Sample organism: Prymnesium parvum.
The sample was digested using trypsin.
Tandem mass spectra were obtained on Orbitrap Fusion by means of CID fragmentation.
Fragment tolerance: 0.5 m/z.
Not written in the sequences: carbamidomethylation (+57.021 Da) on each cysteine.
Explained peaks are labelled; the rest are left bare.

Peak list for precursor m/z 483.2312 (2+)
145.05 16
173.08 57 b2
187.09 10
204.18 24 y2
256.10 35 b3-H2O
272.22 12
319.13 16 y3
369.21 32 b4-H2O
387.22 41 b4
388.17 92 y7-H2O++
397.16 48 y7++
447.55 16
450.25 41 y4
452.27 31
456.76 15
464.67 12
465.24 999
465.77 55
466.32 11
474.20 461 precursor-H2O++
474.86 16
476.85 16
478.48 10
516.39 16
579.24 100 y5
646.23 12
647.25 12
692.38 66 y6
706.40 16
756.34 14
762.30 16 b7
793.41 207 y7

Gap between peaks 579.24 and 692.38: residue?
Taking the difference yields 113.14, in agreement with leucine or isoleucine (L/I), residue mass 113.08.

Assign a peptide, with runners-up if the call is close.
- ATTIEMDGK, probability 99%

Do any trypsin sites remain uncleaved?
None.

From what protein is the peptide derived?
Attractin/MKLN-like beta-propeller domain-containing protein (AB1Y20_010419, A0AB34IQQ6), residues 458 to 466.